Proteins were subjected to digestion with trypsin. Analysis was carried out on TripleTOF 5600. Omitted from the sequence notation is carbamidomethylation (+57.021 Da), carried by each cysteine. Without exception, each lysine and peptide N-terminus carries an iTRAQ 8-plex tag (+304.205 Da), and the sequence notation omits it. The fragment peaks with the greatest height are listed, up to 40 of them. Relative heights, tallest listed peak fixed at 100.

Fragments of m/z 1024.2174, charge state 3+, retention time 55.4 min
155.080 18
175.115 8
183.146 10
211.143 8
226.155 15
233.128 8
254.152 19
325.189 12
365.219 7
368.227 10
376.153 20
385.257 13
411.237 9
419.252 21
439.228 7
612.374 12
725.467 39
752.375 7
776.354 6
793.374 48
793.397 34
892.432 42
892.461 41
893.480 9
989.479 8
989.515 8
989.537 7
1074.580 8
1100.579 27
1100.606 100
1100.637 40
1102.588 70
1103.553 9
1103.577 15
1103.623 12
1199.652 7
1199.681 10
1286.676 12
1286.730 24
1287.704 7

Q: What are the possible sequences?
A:
1) NMQDVPLPGVAGGMLSVPYDIGGLPIR (0.99)

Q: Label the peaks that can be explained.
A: 155.080 internal PG, 175.115 y1, 211.143 internal PL, 254.152 internal PGV, 325.189 internal PGVA, 365.219 internal PLPG, 368.227 y3-NH3, 376.153 internal PYD, 385.257 y3, 419.252 b1, 439.228 internal PGVAGG, 612.374 y6, 725.467 y7, 776.354 b4-NH3, 793.374 b4, 892.461 b5, 989.515 b6, 1100.606 y10, 1102.588 b7, 1199.652 b8, 1199.681 y11, 1286.730 y12

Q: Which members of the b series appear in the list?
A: b1, b4, b5, b6, b7 and b8.